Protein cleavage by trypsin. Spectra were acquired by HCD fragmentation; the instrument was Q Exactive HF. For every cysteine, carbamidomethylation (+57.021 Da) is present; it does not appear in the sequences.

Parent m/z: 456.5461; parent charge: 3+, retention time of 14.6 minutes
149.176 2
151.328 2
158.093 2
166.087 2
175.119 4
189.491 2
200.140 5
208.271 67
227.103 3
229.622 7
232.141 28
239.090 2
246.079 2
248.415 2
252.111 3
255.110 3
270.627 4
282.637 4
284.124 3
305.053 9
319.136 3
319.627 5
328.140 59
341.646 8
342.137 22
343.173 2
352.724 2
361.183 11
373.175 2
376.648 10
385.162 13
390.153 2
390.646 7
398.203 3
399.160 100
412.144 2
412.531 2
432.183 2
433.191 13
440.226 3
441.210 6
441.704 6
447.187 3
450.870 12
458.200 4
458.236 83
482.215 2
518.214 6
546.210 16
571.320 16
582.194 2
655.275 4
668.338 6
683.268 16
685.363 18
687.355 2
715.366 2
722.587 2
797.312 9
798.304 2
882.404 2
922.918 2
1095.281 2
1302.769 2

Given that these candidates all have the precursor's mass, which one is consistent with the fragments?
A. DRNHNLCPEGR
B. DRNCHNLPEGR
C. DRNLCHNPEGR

B fits best.

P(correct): 99%
Labelled peaks:
  175.119 y1
  232.141 y2
  361.183 y3
  458.236 y4
  229.622 y4^2+
  571.320 y5
  685.363 y6
  546.210 b4
  683.268 b5
  342.137 b5^2+
  797.312 b6
  399.160 b6^2+
  158.093 y1-NH3
  343.173 y3-H2O
  440.226 y4-H2O
  441.210 y4-NH3
  668.338 y6-NH3
  255.110 b2-NH3
  390.153 b6-H2O^2+
  390.646 b6-NH3^2+
  447.187 b7-NH3^2+
  518.214 a4
  655.275 a5
  450.870 precursor-NH3^3+
  227.103 internal-PE
  252.111 internal-HN
  284.124 internal-PEG